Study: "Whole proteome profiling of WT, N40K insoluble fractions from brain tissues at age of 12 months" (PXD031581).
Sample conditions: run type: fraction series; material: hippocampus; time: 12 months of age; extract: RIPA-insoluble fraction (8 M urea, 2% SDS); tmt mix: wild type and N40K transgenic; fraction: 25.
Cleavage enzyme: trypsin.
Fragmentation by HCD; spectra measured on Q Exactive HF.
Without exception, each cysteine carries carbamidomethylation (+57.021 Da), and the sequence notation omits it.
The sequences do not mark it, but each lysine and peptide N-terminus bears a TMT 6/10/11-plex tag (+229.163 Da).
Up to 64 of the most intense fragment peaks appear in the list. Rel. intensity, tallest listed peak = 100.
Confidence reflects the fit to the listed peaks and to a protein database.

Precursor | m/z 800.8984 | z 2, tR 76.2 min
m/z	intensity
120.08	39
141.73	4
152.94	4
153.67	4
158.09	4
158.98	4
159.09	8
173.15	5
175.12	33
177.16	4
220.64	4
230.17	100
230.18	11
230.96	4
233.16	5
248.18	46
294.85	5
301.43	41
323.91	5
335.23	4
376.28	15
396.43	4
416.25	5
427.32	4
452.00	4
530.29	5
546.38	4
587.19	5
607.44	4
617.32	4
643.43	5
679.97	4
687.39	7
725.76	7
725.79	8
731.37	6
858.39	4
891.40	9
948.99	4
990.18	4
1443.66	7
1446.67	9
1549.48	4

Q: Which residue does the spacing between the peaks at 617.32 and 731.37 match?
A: For a gap of 114.05, the match is asparagine (N), with residue mass 114.04.

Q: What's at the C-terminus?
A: Arginine (R).

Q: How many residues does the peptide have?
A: Length: 10 residues.

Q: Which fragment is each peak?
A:
230.17: whole tag
120.08: imm(F)
175.12: y1
891.40: b5
159.09: imm(W)
731.37: b4
530.29: b2
416.25: b1
617.32: b3
158.09: y1-NH3

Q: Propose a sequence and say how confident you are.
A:
1. WNSNCQFFIR 99%

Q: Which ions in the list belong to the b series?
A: b1, b2, b3, b4 and b5.

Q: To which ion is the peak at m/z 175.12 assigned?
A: The signal at m/z 175.12 corresponds to y1, namely the last residue (R), charge 1+.